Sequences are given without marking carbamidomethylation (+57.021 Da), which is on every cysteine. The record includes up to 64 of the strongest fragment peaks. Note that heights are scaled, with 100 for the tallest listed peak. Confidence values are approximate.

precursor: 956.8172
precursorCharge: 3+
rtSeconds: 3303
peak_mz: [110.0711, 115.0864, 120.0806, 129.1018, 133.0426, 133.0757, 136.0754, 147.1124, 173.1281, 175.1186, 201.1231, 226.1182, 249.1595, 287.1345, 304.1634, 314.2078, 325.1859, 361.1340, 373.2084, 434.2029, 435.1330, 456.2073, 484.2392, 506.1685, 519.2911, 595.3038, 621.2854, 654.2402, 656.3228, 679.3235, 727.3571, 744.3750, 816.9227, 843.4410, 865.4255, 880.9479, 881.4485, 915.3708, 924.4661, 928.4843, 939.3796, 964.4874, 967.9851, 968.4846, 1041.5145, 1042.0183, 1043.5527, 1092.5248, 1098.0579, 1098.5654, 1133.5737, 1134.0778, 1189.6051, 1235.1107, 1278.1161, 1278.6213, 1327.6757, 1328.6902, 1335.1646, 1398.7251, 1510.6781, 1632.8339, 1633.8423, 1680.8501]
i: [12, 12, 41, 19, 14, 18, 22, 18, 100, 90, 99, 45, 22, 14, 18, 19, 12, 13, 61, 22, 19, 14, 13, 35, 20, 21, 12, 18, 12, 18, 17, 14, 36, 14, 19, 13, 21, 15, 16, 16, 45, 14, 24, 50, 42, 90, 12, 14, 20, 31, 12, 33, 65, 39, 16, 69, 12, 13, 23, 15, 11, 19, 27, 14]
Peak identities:
173.1281	a2
201.1231	b2
1042.0183	y19++ M+1
373.2084	y3
968.4846	y18++ M+1
226.1182	int. GAP
1041.5145	y19++
120.0806	imm F
816.9227	y14++
1134.0778	y21++ M+1
1098.5654	y20++ M+1
1633.8423	y14 M+1
967.9851	y18++
881.4485	y16++ M+1
1098.0579	y20++
314.2078	b3
129.1018	y1-H2O
1632.8339	y14
147.1124	y1
727.3571	y6-NH3
924.4661	y17++
1278.1161	y24++
1398.7251	y12
843.4410	y7
744.3750	y6
880.9479	y16++
361.1340	int. SSDA
484.2392	y4-H2O
1328.6902	y11 M+1
1133.5737	y21++
1327.6757	y11
1043.5527	y9
656.3228	b7-H2O
110.0711	imm H
Match: SLLSSDALFSSGAPHAFHSIVLEEPEK - confident
Precursor error: -1.5 ppm
Intensity explained: 57%
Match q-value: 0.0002
Residues the ladder does not order: S1-L2, S4-D6, G12-A13, P14-H15, F17-H18, S19-I20, L22-E24, P25-E26

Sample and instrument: Conditions of this sample: organism: Brassica napus; material: rapeseed protein isolate; extract: alkaline extraction, acid precipitation, soluble at pH 7.2, ultrafiltration 3 kDa. Digestion: trypsin. Instrument = Orbitrap Exploris 480; fragmentation = HCD.